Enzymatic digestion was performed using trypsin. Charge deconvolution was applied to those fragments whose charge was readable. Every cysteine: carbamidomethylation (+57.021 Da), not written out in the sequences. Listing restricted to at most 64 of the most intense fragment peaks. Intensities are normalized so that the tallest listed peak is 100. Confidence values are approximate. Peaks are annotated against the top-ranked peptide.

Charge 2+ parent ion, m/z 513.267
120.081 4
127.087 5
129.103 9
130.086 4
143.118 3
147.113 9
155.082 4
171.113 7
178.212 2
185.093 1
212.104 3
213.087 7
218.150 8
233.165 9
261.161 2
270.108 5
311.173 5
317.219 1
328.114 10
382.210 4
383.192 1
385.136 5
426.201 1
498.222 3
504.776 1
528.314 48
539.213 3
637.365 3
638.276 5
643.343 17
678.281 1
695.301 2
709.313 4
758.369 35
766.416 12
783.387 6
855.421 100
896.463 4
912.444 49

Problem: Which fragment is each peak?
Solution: {"y1 +K": 147.113, "y2 +A": 218.150, "y3 +V": 317.219, "y5 +PN": 528.314, "y6 +D": 643.343, "y7 +D": 758.369, "y8 +P": 855.421, "y9 +G": 912.444, "b2 +LG": 171.113, "b4 +PD": 383.192, "b5 +D": 498.222, "b7 +PN": 709.313, "y1-H2O": 129.103, "y1-NH3": 130.086, "a2": 143.118, "int GP-CO": 127.087, "int GP": 155.082, "int PD-CO": 185.093, "int PN": 212.104, "int PD": 213.087, "int GPD": 270.108, "int PNV": 311.173, "int PDD": 328.114, "int PNVA": 382.210, "int GPDD": 385.136, "int DPNV": 426.201, "int PDDPN": 539.213, "int PDDPNV": 638.276}

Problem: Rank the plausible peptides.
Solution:
- LGPDDPNVAK - near certain

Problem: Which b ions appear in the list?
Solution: b2, b4, b5 and b7.